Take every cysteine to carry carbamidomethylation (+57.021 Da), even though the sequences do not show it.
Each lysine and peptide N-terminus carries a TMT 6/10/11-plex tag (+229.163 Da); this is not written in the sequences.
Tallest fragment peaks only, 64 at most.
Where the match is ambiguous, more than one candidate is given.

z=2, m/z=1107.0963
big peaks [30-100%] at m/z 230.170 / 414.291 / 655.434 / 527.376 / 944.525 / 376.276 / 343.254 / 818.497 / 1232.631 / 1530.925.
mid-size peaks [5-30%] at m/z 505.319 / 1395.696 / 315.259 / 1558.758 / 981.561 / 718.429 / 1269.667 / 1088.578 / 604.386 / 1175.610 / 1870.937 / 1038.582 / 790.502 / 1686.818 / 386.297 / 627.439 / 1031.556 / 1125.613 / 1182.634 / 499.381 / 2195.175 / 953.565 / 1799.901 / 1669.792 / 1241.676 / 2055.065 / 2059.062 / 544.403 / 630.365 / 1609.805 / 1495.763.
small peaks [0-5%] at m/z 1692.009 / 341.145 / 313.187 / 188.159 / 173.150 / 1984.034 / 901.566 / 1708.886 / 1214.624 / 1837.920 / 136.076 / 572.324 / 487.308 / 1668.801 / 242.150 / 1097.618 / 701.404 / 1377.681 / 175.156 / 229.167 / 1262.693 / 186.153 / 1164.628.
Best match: IAIQYYGSGSPENVEK
Est. probability: 99%
Modified residues: only the fixed ones
Calculated mass: 2212.1781 Da
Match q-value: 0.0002
Order not shown by the fragments: P11-E12
Peak labels: 136.076 is imm Y, 230.170 is intact tag, 242.150 is internal IQ, 313.187 is internal AIQ, 315.259 is a1, 341.145 is internal PEN, 343.254 is b1, 376.276 is y1, 386.297 is a2, 414.291 is b2, 487.308 is y2-H2O, 499.381 is a3, 505.319 is y2, 527.376 is b3, 604.386 is y3, 627.439 is a4, 655.434 is b4, 701.404 is y4-NH3, 718.429 is y4, 790.502 is a5, 818.497 is b5, 944.525 is y6, 953.565 is a6, 981.561 is b6, 1031.556 is y7, 1038.582 is b7, 1088.578 is y8, 1097.618 is a8, 1125.613 is b8, 1164.628 is b9-H2O, 1175.610 is y9, 1182.634 is b9, 1214.624 is y10-H2O, 1232.631 is y10, 1241.676 is a10, 1269.667 is b10, 1377.681 is y11-H2O, 1395.696 is y11, 1495.763 is b12, 1558.758 is y12, 1609.805 is b13, 1668.801 is y13-H2O, 1669.792 is y13-NH3, 1686.818 is y13, 1708.886 is b14, 1799.901 is y14, 1837.920 is b15, 1870.937 is y15

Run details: In terms of species, the sample is from Staphylococcus aureus. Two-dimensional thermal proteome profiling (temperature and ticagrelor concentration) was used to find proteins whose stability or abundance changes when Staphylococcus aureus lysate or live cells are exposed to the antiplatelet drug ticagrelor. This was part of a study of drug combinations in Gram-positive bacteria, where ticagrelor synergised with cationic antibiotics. Sample conditions: tmt mix: ticagrelor doses and temperatures (2D thermal proteome profiling). Protease used: trypsin. Instrument | Q Exactive.